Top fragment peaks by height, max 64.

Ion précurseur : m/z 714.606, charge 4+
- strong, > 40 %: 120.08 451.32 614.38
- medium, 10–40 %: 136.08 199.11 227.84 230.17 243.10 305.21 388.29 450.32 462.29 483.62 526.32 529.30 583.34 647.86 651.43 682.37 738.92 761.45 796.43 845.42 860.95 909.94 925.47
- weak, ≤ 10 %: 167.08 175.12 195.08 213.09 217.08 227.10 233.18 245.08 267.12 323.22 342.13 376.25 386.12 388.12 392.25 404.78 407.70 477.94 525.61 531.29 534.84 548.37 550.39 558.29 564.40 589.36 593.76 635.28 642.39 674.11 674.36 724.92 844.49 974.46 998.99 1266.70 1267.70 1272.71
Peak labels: 451.32: y1 +K[+304.2071], 614.38: y2 +Y, 761.45: y3 +F, 376.25: b1 +[+304.2071]-A, 404.78: b2(2+) +K[+304.2071], 462.29: b3(2+) +D, 526.32: b4(2+) +Q, 583.34: b5(2+) +N, 647.86: b6(2+) +E, 845.42: b9(2+) +S[+79.9663]LD, 909.94: b10(2+) +E, 974.46: b11(2+) +E, 844.49: y4-64, 682.37: b7-98(2+), 738.92: b8-98(2+), 796.43: b9-98(2+), 860.95: b10-98(2+), 925.47: b11-98(2+), 998.99: b12-98(2+), 217.08: int. DE-28, 245.08: int. DE, 120.08: imm F, 136.08: imm Y, 305.21: cleaved tag
Hits:
#1 [+304.2071]-AK[+304.2071]DQNES[+79.9663]LDEEM[+15.9949]FYK[+304.2071] [high]
Mods: a TMTpro tag on the N-terminus, a TMTpro tag on K2, phosphorylation on S7, oxidation on M12 and a TMTpro tag on K15; Theoretical neutral mass: 2854.3918 Da; Intensity explained: 63%; Backbone bonds with an ion: 12 of 14; Protein match: Fermitin family homolog 2 (FERMT2, Q96AC1); Measured neutral mass: 2854.395 Da

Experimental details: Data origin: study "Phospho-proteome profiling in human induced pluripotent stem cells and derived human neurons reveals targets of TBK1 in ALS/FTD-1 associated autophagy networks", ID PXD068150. The sample was taken from Homo sapiens. Recorded for this sample: method: TMTpro 18-plex, Orbitrap HCD MS2. The sample was digested using trypsin. Fragmentation used: HCD.